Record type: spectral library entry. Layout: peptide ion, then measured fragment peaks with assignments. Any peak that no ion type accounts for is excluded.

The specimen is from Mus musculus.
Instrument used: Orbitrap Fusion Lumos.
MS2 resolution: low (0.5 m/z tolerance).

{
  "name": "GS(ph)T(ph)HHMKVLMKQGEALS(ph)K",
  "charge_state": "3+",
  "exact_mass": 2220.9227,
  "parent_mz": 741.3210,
  "peaks": [[129.06, 43, "y1-H2O+"], [146.97, 64, "y1+"], [272.02, 27, "b4++"], [314.16, 26, "y2+ or y5++"], [470.14, 36, "b7++"], [498.12, 52, "y4+"], [499.08, 22, "y4+ 13C"], [536.13, 100, "y9++"], [576.33, 31, "b9++"], [586.23, 28, "y6-H3PO4+"], [627.15, 45, "y5+"], [684.28, 59, "y6+"], [713.23, 33, "b6-H3PO4+"]]
}
Probability correct: 0.85

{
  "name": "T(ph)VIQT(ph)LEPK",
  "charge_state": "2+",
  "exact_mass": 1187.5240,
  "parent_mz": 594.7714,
  "peaks": [[129.11, 100, "y1-H2O+"], [147.04, 97, "y1+"], [226.09, 23, "y2-H2O+"], [227.11, 28, "y2-NH3+"], [244.19, 36, "y2+"], [296.14, 34, "b3-H3PO4+"], [795.31, 28, "y6+"]]
}
Probability correct: 0.99